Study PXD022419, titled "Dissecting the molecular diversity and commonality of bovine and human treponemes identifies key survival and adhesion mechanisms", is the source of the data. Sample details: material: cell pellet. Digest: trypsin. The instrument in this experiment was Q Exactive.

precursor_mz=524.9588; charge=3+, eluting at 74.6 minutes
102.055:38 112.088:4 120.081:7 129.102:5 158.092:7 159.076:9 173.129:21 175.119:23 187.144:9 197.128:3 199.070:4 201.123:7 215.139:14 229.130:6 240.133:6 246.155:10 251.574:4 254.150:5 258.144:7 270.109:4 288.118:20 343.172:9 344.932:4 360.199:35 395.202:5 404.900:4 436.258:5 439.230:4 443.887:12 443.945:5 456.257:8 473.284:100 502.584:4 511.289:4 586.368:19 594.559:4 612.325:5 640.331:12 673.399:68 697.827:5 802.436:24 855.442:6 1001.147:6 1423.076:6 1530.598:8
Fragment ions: 175.119 = y_1 | 246.155 = y_2 | 360.199 = y_3 | 473.284 = y_4 | 586.368 = y_5 | 673.399 = y_6 | 802.436 = y_7 | 258.144 = b_3 | 158.092 = y_1-NH3 | 229.130 = y_2-NH3 | 343.172 = y_3-NH3 | 456.257 = y_4-NH3 | 240.133 = b_3-H2O | 511.289 = b_6-H2O | 640.331 = b_7-H2O | 129.102 = a_2 | 159.076 = internal GT | 173.129 = internal SI-CO | 187.144 = internal TI-CO | 197.128 = internal TI-H2O | 201.123 = internal SI | 215.139 = internal TI | 270.109 = internal TGE-H2O | 288.118 = internal TGE | 102.055 = Imm-E | 112.088 = Imm-R-NH3
Leading candidate: VGTITGEIESILNAR
Est. probability: 99%
Modifications: none; Chemical formula: C67H117N19O24; Precursor mass error: +1.7 ppm; Measured neutral mass: 1571.855 Da; Order taken from the database: V1-T3, I4-I8